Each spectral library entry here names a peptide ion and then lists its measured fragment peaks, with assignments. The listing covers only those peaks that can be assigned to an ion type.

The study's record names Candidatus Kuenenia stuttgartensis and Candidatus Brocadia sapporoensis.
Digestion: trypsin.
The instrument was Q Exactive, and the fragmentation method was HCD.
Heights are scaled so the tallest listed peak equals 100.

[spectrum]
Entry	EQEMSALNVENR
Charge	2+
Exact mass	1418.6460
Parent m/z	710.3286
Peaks
101.072	7 = immonium Q
102.056	12 = a1
104.054	2 = immonium M
112.088	2 = immonium R-NH3
158.093	2 = y1-NH3
175.120	12 = y1
240.099	28 = b2-H2O
241.083	7 = b2-NH3
258.110	8 = b2
272.135	2 = y2-NH3
289.162	11 = y2
343.161	4 = int NVE
369.141	19 = b3-H2O
387.151	4 = b3
398.241	100 = int ALNV
456.249	2 = int LNVE
517.271	3 = y4
614.287	3 = y5-NH3
631.319	10 = y5
744.403	13 = y6
815.441	11 = y7
902.473	22 = y8
1033.513	9 = y9
1162.554	9 = y10
Confidence: 90%